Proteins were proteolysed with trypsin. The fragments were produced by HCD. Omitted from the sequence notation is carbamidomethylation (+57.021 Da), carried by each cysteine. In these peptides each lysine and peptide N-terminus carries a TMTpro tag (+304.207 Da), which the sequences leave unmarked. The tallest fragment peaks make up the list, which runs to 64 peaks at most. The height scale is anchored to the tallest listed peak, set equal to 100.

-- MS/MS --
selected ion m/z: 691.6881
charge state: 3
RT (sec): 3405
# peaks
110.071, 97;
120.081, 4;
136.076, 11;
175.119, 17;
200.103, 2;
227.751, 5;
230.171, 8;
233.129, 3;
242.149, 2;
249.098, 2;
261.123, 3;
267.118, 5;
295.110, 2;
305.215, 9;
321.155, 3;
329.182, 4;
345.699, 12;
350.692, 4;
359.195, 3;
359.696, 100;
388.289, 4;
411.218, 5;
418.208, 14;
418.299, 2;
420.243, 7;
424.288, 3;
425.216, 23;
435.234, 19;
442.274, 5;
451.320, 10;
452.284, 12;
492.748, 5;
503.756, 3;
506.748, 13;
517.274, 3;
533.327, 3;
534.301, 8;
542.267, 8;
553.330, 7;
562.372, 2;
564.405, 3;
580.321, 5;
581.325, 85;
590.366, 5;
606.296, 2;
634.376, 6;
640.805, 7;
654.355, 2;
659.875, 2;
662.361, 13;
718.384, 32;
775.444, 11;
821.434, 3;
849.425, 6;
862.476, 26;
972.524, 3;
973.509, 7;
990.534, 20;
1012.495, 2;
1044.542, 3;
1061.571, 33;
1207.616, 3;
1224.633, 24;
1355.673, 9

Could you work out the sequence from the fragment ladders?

Precursor m/z = 691.6881, charge = 3+, neutral mass = 2072.042 Da.

y ladder as read from the C-terminus, with water plus a proton (19.018) as the base:
y1 175.119: +156.101 = R
y3 435.234: +260.115 = a gap consistent with L/I + M(+15.99), or P + Y
y4 534.301: +99.067 = V
y5 662.361: +128.060 = Q
y6 775.444: +113.083 = L/I
y7 862.476: +87.032 = S
y8 990.534: +128.058 = Q
y9 1061.571: +71.037 = A
y10 1224.633: +163.062 = Y
y11 1355.673: +131.040 = M
Remainder from the last y ion to MH+: 717.38 = a stretch of undetermined residues

Take a proton (1.007) as the start and read the b series from the N-terminus:
b1 452.284: +451.277 = F with the terminal +304.21
b2 581.325: +129.041 = E
b3 718.384: +137.059 = H
b4 849.425: +131.041 = M
b5 1012.495: +163.070 = Y

Reading, N- to C-terminus: FEHMYAQSLQV<260.115>R (unresolved stretches are given as masses). Each L may be isoleucine.

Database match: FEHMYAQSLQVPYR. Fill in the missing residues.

PY weighs 260.116, for the gap of 260.115.
Its calculated mass is 2072.047 Da, and the precursor gives 2072.042.

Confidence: very strong
Explained peaks: b3++ 359.696; imm(H) 110.071; b2 581.325; y9 1061.571; b3 718.384; y7 862.476; y10 1224.633; b4++ 425.216; y8 990.534; y3 435.234; y1 175.119; y3-NH3 418.208; b5++ 506.748; y5 662.361; b1 452.284; imm(Y) 136.076; y6 775.444; y11 1355.673; cleaved tag 305.215; y4 534.301; b6++ 542.267; a2 553.330; b8-H2O++ 640.805; y8-NH3 973.509; b4 849.425; internal-MY-CO 267.118; imm(F) 120.081; internal-QSL 329.182; b3-H2O++ 350.692; internal-PY 261.123; y2-NH3 321.155; a1 424.288; a4 821.434; y9-NH3 1044.542; y10-NH3 1207.616; internal-PY-CO 233.129; y8-H2O 972.524; y4-NH3 517.274; b5 1012.495; internal-MY 295.110; b7++ 606.296; internal-AQ 200.103; internal-LQ 242.149